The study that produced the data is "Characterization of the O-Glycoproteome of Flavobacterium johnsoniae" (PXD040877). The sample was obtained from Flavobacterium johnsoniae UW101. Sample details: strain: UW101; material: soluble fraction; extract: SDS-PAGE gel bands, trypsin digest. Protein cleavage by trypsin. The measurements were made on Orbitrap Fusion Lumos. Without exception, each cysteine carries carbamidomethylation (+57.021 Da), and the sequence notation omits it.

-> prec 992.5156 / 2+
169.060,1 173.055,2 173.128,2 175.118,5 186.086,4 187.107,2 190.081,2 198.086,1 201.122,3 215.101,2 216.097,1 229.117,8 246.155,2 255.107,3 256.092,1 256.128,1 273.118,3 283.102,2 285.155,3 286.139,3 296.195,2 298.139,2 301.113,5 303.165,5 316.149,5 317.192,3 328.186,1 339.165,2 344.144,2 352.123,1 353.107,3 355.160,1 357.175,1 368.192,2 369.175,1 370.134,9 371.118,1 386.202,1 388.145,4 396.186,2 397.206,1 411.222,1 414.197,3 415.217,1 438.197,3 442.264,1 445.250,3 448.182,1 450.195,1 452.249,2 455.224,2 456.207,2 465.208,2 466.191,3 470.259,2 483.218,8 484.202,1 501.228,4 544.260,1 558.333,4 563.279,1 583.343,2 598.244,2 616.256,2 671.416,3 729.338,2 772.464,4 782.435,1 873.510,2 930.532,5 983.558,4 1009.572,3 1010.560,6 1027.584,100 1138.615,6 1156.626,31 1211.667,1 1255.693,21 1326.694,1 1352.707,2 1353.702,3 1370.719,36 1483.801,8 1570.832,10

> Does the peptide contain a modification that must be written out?
None.

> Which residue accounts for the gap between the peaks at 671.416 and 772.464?
Spacing 101.048 -> threonine (T), residue mass 101.048.

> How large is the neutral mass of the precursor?
By the relation M = (m/z − 1.00728) × 2, M is 1983.017 Da.

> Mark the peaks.
- 1027.584: y10
- 1370.719: y13
- 1156.626: y11
- 1255.693: y12
- 1570.832: y15
- 229.117: b2
- 1483.801: y14
- 483.218: b5-H2O
- 1138.615: y11-H2O
- 1010.560: y10-NH3
- 301.113: int. DGQ
- 316.149: int. SID
- 175.118: y1
- 930.532: y9
- 558.333: y5
- 772.464: y7
- 186.086: int. GQ
- 388.145: int. DGQS
- 501.228: b5
- 255.107: int. GQS-H2O
- 201.122: a2
- 317.192: y3
- 671.416: y6
- 1009.572: y10-H2O
- 445.250: y4
- 286.139: b3
- 273.118: int. GQS
- 414.197: b4
- 1353.702: y13-NH3
- 873.510: y8
- 470.259: int. PGTTI
- 246.155: y2
- 298.139: int. SID-H2O
- 187.107: int. DV-CO
- 215.101: int. DV
- 396.186: b4-H2O
- 173.055: int. DG
- 344.144: int. DVE
- 583.343: int. PGTTIL
- 1352.707: y13-H2O
- 729.338: b7
- 415.217: int. SIDV
- 198.086: int. QS-H2O
- 357.175: int. PGTT
- 328.186: int. IDV
- 386.202: a4
- 484.202: b5-NH3
- 216.097: int. QS
- 256.128: int. PGT

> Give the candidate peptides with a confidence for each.
1. IDGQSIDVEPGTTILQAAR: 99%

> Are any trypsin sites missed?
None.

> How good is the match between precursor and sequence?
-5.4 ppm, based on a calculated m/z of 992.5209.

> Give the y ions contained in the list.
y1, y2, y3, y4, y5, y6, y7, y8, y9, y10, y11, y12, y13, y14 and y15.

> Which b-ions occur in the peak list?
b2, b3, b4, b5 and b7.